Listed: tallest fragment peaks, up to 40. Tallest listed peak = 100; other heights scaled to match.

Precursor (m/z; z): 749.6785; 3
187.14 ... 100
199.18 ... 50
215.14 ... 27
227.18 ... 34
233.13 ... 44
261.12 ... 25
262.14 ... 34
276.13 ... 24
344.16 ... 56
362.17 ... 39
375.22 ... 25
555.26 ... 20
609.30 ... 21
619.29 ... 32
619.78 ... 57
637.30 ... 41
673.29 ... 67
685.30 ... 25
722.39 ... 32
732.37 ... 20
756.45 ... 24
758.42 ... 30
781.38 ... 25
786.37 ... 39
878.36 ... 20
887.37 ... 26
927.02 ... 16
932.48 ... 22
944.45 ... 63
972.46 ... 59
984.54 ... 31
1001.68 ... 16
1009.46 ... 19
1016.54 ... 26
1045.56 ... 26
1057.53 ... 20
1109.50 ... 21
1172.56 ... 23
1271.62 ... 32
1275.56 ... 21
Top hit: TREGNDLWHEMMESGVIDK, probability 99%
Chemical formula: C94H147N27O33S2
Monoisotopic mass: 2246.0096 Da
From protein: ATP synthase subunit beta 2 (atpD2, Q8KAC9)
Position in protein: 185-203
Fragment annotation:
mz,ion
262.14,y2
375.22,y3
555.26,b9++
619.78,b10++
673.29,b6
685.30,b11++
786.37,b7
878.36,b15-H2O++
887.37,b15++
944.45,a8
972.46,b8
1009.46,y9
1109.50,b9
1275.56,y11

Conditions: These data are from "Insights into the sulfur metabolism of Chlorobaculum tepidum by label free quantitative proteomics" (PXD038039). Biological source: Chlorobaculum tepidum TLS. Recorded for this sample: material: whole cell lysate; time: 20 hours post incubation. The peptides result from digestion with trypsin. Fragmentation = HCD.